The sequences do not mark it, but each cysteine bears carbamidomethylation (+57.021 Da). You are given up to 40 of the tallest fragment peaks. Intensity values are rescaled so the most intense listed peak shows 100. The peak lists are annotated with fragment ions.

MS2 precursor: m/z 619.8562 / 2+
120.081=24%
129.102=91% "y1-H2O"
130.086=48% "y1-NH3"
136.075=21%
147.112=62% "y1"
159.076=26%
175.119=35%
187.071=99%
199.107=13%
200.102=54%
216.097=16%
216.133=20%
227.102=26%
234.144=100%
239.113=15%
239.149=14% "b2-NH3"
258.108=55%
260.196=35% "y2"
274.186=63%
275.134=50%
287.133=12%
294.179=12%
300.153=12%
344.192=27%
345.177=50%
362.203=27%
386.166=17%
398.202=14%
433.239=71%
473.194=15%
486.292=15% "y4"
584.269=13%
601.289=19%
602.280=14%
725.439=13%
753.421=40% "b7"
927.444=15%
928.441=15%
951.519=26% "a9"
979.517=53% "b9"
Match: VRVPETAPELK 90%
Modified residues: none
Calculated mass: 1237.7030 Da
Precursor mass error: -4.2 ppm
Cleavages seen: 3 of 10
Source protein: E3 ubiquitin-protein ligase UBR3 (Ubr3, Q5U430)
Location: 1002-1012
Organism: Mus musculus
Order not fixed by the main ion series: V1-A7, P8-E9

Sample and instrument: The sample analysed here came from Mus musculus. Experimental condition: material: male germ cells; fraction: fraction 2. Protease for the digest: trypsin. Precursors were fragmented using HCD; instrument: Q Exactive HF.